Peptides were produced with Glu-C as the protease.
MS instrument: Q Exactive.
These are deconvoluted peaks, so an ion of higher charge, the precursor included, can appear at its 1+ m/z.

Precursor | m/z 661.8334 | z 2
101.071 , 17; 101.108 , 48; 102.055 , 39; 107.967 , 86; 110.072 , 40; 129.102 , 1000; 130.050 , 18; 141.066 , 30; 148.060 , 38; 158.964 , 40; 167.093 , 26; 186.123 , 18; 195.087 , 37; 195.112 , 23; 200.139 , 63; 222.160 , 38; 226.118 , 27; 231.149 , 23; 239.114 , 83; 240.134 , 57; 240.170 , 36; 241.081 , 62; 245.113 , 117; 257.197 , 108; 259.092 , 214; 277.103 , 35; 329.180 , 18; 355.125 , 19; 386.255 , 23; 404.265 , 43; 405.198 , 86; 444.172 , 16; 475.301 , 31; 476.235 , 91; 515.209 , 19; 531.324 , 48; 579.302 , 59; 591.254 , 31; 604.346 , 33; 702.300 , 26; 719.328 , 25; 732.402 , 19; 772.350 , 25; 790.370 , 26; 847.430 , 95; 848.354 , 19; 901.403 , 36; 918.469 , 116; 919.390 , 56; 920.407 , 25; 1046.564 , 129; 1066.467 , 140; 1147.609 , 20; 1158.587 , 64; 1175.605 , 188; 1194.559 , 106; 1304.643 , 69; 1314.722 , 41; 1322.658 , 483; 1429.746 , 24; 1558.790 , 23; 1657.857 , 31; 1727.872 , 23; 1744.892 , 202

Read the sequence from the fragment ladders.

Converting the precursor at m/z 661.8334 (2+) to neutral mass gives 1321.652 Da.

From a start of water plus a proton (19.018), the y ions read from the C-terminal end:
y1 148.060: +129.042 = E
y2 277.103: +129.043 = E
y3 405.198: +128.095 = K
y4 476.235: +71.037 = A
y ion 1066.467: +590.232 = an unread stretch
y ion 1194.559: +128.092 = K
Gap between the last y ion and the whole peptide (MH+): 128.10 = K

In the b series, reading runs from the N-terminus and begins at a proton (1.007):
b2 257.197: +256.190 = a mass that would fit K + K
b3 404.265: +147.068 = F
b4 475.301: +71.036 = A
b5 604.346: +129.045 = E
b6 732.402: +128.056 = Q
b7 847.430: +115.028 = D
b8 918.469: +71.039 = A
b9 1046.564: +128.095 = K
b10 1175.605: +129.041 = E
From: last b ion; to: whole peptide (MH+ - H2O); difference: 129.04 = E

The peptide matched here is KKFAEQDAKEE; its mass is calculated as 1321.651 Da.

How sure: very high, 99%
Fragment annotation:
ion	m/z
imm. Q	101.071
a1	101.108
imm. E	102.055
y1-H2O	130.050
y1	148.060
b2-NH3	240.170
b2	257.197
y2-H2O	259.092
y2	277.103
AKE internal	329.180
b3-H2O	386.255
b3	404.265
y3	405.198
AEQD internal	444.172
b4	475.301
y4	476.235
b10-H2O 2+	579.302
b5	604.346
b6	732.402
b7	847.430
b8	918.469
b9	1046.564
y9	1066.467
a10	1147.609
b10-NH3	1158.587
b10	1175.605
y10	1194.559
precursor	1322.658